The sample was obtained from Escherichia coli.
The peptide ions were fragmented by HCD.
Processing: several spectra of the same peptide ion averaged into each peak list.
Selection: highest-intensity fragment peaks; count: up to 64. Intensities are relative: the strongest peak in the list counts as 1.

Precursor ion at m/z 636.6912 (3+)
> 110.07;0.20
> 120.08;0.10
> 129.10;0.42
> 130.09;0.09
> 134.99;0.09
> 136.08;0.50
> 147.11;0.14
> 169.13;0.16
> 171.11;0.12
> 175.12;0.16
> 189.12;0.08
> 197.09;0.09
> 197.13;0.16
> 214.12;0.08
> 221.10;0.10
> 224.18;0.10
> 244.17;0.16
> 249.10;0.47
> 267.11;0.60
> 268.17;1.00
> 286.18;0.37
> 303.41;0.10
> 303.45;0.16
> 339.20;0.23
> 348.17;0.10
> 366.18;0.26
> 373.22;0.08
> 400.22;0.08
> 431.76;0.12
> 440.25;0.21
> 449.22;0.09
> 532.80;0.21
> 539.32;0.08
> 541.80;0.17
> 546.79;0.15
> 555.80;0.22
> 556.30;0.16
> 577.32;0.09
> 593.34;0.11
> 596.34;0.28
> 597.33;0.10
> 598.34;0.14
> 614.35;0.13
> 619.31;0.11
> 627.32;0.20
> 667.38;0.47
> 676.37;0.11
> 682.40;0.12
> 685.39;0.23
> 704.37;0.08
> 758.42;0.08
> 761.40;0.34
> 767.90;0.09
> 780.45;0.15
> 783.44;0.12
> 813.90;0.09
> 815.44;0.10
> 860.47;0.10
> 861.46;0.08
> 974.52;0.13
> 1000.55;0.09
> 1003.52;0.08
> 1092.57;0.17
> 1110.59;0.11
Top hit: EHVTKPVVGYIAGVTAPK[Acetyl]
Reliability: 0.90
Not ruled out: none in contention
Modifications: acetylation on K18
Protein: Succinate--CoA ligase [ADP-forming] subunit alpha (sucD, P0AGE9)
Location: 224-241
Annotation:
y2-H2O 268.17
b2 267.11
immonium Y 136.08
y7-H2O 667.38
b2-H2O 249.10
y2 286.18
y6-H2O 596.34
b3 366.18
y3-H2O 339.20
y7 685.39
b10²⁺ 555.80
y4-H2O 440.25
immonium H 110.07
b10-H2O 1092.57
b10²⁺ isotope 556.30
internal-PV-CO 169.13
internal-PV 197.13
b10-H2O²⁺ 546.79
y8-H2O 780.45
y6 614.35
y1-H2O 171.11
b10 1110.59
b13²⁺ 676.37
b3-H2O 348.17
y6-NH3 597.33
b17²⁺ 860.47
b4-H2O 449.22
y10-H2O 1000.55
b5-H2O 577.32
y5-H2O 539.32
y1 189.12